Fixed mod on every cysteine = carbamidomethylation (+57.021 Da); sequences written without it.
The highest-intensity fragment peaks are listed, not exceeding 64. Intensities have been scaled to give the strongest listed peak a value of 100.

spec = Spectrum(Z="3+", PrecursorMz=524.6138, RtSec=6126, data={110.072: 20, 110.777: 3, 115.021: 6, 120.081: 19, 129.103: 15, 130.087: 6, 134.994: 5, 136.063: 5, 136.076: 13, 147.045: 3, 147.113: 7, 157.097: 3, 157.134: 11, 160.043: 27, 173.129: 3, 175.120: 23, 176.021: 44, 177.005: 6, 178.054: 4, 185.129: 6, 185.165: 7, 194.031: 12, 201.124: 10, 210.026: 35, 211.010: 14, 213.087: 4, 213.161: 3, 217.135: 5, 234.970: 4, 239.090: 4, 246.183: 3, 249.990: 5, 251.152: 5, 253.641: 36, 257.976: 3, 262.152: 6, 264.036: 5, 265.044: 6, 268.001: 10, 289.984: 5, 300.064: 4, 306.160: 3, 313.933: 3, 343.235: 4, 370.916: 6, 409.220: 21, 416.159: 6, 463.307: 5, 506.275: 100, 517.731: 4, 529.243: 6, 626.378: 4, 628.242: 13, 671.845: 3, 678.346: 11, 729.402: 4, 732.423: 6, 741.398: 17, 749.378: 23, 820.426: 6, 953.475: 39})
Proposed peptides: {"VLIHYDPDIPFSR": "99%"}
Chemical formula: C74H110N18O20 | Error: +3.3 ppm | Residues the ladder does not order: V1-L2, I3-H4, Y5-D6, P7-D8
Peak labels: 110.072 -> immonium H, 120.081 -> immonium F, 136.076 -> immonium Y, 175.120 -> y1, 185.165 -> a2, 213.087 -> internal-DP, 213.161 -> b2, 251.152 -> internal-IH, 253.641 -> y4++, 262.152 -> y2, 409.220 -> y3, 416.159 -> internal-HYD, 463.307 -> b4, 506.275 -> y4, 529.243 -> internal-IHYD, 741.398 -> b6, 953.475 -> b8

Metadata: The digestion used trypsin. Spectrometer: Q Exactive.